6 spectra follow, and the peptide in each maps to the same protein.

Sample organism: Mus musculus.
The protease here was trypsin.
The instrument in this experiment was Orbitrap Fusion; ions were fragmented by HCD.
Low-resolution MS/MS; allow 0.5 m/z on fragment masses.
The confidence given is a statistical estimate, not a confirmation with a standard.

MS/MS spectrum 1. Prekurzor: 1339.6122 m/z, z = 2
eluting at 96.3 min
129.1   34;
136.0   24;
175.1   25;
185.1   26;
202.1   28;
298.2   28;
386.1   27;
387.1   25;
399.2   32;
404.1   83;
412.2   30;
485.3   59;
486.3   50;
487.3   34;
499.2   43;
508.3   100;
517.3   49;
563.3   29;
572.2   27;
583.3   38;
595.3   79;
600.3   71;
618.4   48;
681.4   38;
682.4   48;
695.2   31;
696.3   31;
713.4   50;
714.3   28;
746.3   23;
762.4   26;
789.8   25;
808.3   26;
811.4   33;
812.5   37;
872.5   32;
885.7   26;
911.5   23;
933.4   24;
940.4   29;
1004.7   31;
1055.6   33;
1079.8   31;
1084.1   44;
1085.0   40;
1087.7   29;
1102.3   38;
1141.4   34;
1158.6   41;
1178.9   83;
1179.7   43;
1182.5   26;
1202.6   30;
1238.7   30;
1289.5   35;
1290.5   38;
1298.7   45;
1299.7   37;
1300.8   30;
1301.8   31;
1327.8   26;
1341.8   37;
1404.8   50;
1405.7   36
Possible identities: {"SNSDITISELDVDSFDECISPTYK": "probable, 90%"}
Assignments:
508.3,y4
595.3,y5
811.4,y7
940.4,y8
1055.6,y9
1202.6,y10
1289.5,y11
1404.8,y12
202.1,b2
404.1,b4
517.3,b5
618.4,b6
129.1,y1-H2O
185.1,b2-NH3
386.1,b4-H2O
499.2,b5-H2O
600.3,b6-H2O
713.4,b7-H2O
136.0,immonium Y
1405.7,y12 M+1

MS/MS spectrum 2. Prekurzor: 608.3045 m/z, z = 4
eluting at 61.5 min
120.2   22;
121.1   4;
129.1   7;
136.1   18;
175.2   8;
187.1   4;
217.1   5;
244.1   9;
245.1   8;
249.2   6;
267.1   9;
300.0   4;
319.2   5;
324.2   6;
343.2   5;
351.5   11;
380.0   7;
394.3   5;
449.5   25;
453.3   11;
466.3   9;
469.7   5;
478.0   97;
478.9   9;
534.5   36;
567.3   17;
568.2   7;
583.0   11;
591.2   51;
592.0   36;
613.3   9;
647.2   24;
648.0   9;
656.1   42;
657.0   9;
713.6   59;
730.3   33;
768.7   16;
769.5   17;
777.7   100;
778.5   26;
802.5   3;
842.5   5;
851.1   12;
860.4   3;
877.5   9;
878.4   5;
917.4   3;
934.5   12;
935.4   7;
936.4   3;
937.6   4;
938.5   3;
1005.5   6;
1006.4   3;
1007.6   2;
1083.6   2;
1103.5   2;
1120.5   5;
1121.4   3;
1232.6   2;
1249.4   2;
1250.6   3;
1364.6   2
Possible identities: {"EHWNYFGADENLGPVAVSIRR": "confident, 99%"}
Assignments:
175.2,y1
351.5,y6++
449.5,y8++
478.0,y9++
534.5,y10++
591.2,y11++
656.1,y12++
713.6,y13++
777.7,y15++
851.1,y16++
267.1,b2
453.3,b3
567.3,b4
730.3,b5
877.5,b6
934.5,b7
1005.5,b8
1120.5,b9
1249.4,b10
613.3,y5-NH3
937.6,y9-NH3
647.2,y12-H2O++
249.2,b2-H2O
860.4,b6-NH3
917.4,b7-NH3
1103.5,b9-NH3
1232.6,b10-NH3
120.2,immonium F
136.1,immonium Y
568.2,b4 M+1
878.4,b6 M+1
935.4,b7 M+1
938.5,y9-NH3 M+1
1006.4,b8 M+1
1121.4,b9 M+1

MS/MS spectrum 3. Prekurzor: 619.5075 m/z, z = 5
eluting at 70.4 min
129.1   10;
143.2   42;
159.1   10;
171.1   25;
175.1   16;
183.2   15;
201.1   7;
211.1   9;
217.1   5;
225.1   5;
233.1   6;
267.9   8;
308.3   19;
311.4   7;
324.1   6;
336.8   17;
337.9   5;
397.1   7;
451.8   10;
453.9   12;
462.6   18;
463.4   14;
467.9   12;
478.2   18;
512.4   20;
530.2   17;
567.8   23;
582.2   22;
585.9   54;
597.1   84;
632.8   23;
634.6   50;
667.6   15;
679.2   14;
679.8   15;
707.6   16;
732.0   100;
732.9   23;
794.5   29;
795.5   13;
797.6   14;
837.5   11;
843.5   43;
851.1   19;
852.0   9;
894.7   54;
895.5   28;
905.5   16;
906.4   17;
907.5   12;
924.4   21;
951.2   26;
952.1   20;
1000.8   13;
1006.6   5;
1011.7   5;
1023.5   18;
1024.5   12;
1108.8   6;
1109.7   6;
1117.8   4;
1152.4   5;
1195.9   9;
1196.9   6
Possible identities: {"VAPLWHSSSEVLSLADRTLETEGHGMDR": "confident, 99%"}
Assignments:
175.1,y1
211.1,y3++
478.2,y4
308.3,y5++
336.8,y6++
451.8,y8++
794.5,y14++
530.2,y14+++
851.1,y15++
567.8,y15+++
894.7,y16++
951.2,y17++
634.6,y17+++
1000.8,y18++
667.6,y18+++
1108.8,y20++
1152.4,y21++
1195.9,y22++
797.6,y22+++
843.5,y23+++
171.1,b2
143.2,a2
597.1,y16+++ or b11++
159.1,immonium W

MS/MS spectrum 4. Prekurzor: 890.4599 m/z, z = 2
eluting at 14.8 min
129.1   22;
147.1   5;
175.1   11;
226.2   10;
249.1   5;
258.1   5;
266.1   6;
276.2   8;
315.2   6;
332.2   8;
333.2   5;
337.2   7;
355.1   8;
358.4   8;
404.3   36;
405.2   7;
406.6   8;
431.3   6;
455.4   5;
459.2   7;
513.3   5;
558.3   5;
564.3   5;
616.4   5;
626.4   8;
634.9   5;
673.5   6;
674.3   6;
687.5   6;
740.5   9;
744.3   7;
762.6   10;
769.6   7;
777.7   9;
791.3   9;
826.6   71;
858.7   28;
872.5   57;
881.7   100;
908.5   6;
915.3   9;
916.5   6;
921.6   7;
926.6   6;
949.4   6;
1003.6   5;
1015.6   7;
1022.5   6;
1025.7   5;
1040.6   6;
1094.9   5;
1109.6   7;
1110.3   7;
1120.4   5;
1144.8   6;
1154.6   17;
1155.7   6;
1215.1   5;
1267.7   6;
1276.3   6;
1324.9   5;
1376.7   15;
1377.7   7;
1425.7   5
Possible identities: {"KPEGTINSVGFMDTRK": "confident, 99%"}
Assignments:
147.1,y1
404.3,y3
1040.6,y9
1154.6,y10
1267.7,y11
1425.7,y13
777.7,y14++
826.6,y15++
226.2,b2
355.1,b3
513.3,b5
626.4,b6
740.5,b7
926.6,b9
1376.7,b13
129.1,y1-H2O
1022.5,y9-H2O
337.2,b3-H2O
908.5,b9-H2O
881.7,precursor-H2O++
405.2,y3 M+1
1155.7,y10 M+1
1377.7,b13 M+1

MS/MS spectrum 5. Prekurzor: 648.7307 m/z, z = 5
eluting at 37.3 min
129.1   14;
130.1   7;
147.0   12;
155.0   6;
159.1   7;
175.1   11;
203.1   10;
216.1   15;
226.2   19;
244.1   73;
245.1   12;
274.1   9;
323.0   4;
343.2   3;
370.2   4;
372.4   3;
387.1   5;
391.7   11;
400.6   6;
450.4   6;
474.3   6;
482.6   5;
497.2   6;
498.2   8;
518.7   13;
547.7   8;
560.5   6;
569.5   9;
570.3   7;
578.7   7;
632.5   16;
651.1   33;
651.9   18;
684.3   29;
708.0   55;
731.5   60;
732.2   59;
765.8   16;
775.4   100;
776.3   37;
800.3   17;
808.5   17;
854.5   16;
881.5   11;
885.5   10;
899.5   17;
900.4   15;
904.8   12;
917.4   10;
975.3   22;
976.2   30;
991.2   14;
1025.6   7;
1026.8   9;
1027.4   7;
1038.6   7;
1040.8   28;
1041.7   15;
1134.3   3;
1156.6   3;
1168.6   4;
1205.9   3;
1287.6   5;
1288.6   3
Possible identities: {"SQNGSLGSSVMAAVGPPRSEGPHHITSTPGVPK": "confident, 99%"}
Assignments:
147.0,y1
244.1,y2
343.2,y3
497.2,y5
899.5,y9
450.4,y9++
518.7,y10++
976.2,y19++
651.1,y19+++
684.3,y20+++
708.0,y21+++
775.4,y23+++
808.5,y24+++
885.5,y27+++
216.1,b2
387.1,b4
474.3,b5
917.4,b10
129.1,y1-H2O
226.2,y2-H2O
1156.6,y11-NH3
370.2,b4-NH3
800.3,b9-H2O
731.5,b8 or y22+++
881.5,y9-H2O or b27+++

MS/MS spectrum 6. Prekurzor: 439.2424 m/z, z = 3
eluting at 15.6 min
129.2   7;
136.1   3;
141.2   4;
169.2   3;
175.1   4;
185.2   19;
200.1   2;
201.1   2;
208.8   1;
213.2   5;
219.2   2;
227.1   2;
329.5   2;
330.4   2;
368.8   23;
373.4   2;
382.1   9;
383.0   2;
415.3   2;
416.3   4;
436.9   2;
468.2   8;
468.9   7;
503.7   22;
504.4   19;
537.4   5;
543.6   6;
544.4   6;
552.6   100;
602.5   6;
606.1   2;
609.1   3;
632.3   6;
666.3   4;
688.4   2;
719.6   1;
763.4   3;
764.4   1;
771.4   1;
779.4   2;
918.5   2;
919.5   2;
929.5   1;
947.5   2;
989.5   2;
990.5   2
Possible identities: {"VLPAFRESPSGR": "confident, 99%"}
Assignments:
175.1,y1
416.3,y4
632.3,y6
468.2,y8++
503.7,y9++
552.6,y10++
368.8,y10+++
609.1,y11++
213.2,b2
918.5,y8-NH3
185.2,a2
919.5,y8-NH3 M+1

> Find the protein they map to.
Signal-induced proliferation-associated 1-like protein 1 (Sipa1l1, Q8C0T5).